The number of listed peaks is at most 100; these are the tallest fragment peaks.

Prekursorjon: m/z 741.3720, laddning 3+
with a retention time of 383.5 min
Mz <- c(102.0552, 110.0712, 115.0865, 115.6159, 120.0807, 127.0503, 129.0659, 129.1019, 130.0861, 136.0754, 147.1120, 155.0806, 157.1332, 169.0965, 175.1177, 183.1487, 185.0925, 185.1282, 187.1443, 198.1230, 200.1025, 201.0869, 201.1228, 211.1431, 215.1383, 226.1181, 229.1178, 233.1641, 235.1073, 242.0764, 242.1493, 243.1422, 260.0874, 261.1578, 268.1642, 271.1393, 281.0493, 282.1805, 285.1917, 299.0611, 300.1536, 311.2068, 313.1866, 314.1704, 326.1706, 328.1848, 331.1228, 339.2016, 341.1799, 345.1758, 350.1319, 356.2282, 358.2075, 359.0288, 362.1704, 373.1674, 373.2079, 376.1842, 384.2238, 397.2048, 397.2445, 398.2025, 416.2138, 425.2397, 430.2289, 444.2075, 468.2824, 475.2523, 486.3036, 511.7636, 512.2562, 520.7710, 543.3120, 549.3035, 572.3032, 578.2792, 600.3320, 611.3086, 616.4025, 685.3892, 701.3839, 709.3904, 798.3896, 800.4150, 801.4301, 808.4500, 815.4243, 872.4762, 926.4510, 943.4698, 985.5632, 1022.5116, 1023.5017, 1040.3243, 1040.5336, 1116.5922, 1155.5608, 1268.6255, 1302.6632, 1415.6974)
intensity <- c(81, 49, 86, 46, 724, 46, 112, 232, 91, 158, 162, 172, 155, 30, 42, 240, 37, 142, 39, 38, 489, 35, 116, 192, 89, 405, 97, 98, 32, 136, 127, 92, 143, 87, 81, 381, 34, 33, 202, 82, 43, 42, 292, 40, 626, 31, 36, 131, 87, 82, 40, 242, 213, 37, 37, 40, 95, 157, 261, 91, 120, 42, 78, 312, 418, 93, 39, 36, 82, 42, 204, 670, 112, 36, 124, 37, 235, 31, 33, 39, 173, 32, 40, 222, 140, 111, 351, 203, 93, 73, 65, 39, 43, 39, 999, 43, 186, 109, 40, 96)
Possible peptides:
- GSDLALEAYDAMLADSIKPNK | 90%
Mods: none | Monoisotopic mass: 2221.0936 Da | Precursor mass error: +0.2 ppm | Matched intensity: 16% | Bonds covered: 11 of 20 | Neutral mass: 2221.094 Da | Residues the ladder does not order: G1-D3, L6-Y9, D10-A11, A14-I17
Marked peaks: 147.1120 is y1; 261.1578 is y2; 358.2075 is y3; 486.3036 is y4; 872.4762 is y8; 985.5632 is y9; 1116.5922 is y10; 1302.6632 is y12; 260.0874 is b3; 373.1674 is b4; 444.2075 is b5; 129.1019 is y1-H2O; 130.0861 is y1-NH3; 243.1422 is y2-H2O; 341.1799 is y3-NH3; 127.0503 is b2-H2O; 242.0764 is b3-H2O; 345.1758 is a4; 416.2138 is a5; 102.0552 is Imm-E; 136.0754 is Imm-Y

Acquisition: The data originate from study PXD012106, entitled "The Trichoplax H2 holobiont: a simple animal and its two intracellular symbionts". Organism of origin: Trichoplax sp. H2. Sample details: material: whole animals. For digestion, trypsin was used. Mass spectrometer Q Exactive, fragmentation HCD.